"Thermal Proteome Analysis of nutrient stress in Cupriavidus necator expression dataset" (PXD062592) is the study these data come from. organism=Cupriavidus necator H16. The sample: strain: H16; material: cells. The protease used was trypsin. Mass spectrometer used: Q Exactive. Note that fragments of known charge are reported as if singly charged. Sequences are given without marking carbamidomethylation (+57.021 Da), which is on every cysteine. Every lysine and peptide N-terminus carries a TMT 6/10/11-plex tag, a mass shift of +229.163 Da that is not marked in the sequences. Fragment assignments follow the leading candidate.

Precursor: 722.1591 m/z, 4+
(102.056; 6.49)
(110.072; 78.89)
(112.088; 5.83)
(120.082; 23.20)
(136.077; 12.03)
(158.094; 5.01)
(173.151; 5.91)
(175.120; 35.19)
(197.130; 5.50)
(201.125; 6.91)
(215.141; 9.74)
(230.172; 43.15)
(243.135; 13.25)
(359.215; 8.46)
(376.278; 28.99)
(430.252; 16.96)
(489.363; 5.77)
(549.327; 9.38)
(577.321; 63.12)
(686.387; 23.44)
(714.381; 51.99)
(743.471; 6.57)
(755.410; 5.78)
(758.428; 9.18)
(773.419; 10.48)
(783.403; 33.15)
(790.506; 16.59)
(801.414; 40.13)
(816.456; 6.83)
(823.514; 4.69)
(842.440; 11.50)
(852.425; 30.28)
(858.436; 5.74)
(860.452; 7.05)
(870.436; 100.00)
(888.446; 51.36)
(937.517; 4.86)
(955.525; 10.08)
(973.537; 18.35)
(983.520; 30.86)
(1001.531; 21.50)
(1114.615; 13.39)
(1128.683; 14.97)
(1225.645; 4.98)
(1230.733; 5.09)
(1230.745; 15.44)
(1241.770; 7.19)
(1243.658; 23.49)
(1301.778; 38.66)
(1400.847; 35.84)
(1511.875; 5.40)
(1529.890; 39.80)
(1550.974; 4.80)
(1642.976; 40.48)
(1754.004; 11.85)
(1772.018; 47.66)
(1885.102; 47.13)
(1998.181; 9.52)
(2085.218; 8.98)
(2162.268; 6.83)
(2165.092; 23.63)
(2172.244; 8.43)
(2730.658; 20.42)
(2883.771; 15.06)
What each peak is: {"175.120": "y_1", "816.456": "y_7", "1230.733": "y_9", "1301.778": "y_10", "1400.847": "y_11", "1529.890": "y_12", "1642.976": "y_13", "1772.018": "y_14", "1885.102": "y_15", "1998.181": "y_16", "2085.218": "y_17", "2172.244": "y_18", "359.215": "b_1", "430.252": "b_2", "577.321": "b_3", "714.381": "b_4", "801.414": "b_5", "888.446": "b_6", "1001.531": "b_7", "1114.615": "b_8", "1243.658": "b_9", "158.094": "y_1-NH3", "1511.875": "y_12-H2O", "1754.004": "y_14-H2O", "783.403": "b_5-H2O", "870.436": "b_6-H2O", "983.520": "b_7-H2O", "1225.645": "b_9-H2O", "549.327": "a_3", "686.387": "a_4", "773.419": "a_5", "860.452": "a_6", "973.537": "a_7", "201.125": "SI internal", "215.141": "LE-CO internal", "243.135": "LE internal", "102.056": "imm. E", "110.072": "imm. H", "112.088": "imm. R-NH3", "120.082": "imm. F", "230.172": "intact tag"}
Interpretation: EAFHSSILELEVAGKSEQALLR
ID confidence: 99%
Modifications: only the fixed ones
Theoretical neutral mass: 2884.6064 Da
Precursor error: +0.3 ppm
Intensity explained: 80%
Backbone bonds with an ion: 15 of 21
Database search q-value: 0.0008
Taxon: Cupriavidus necator
Observed mass: 2884.607 Da
Stretches of unproven order: G14-K15, S16-L21